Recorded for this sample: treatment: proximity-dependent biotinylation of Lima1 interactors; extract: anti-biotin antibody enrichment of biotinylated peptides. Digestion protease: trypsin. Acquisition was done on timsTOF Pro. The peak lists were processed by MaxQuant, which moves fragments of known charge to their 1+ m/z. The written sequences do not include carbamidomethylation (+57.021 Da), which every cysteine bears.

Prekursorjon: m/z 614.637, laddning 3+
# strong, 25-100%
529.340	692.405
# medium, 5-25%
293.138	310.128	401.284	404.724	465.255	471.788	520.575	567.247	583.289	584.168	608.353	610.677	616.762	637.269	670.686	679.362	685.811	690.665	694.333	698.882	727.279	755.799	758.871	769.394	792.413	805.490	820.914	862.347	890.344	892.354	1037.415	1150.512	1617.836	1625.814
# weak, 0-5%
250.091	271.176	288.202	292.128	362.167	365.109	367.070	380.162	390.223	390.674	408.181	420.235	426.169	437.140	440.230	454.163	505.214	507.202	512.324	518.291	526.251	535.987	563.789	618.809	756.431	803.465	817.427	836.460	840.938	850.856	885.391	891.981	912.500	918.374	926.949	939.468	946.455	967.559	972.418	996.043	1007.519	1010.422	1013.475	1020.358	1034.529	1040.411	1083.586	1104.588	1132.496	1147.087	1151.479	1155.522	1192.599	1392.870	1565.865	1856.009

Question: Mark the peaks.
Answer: 288.202 -> y2 | 401.284 -> y3 | 529.340 -> y4 | 692.405 -> y5 | 805.490 -> y6 | 820.914 -> y12^2 | 454.163 -> b4 | 567.247 -> b5 | 727.279 -> b6 | 890.344 -> b7 | 1037.415 -> b8 | 1150.512 -> b9 | 271.176 -> y2-NH3 | 512.324 -> y4-NH3 | 437.140 -> b4-NH3 | 1132.496 -> b9-H2O | 426.169 -> a4 | 862.347 -> a7 | 292.128 -> YQ internal

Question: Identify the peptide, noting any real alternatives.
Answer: SNDHICYFLYQILR
How sure: 99%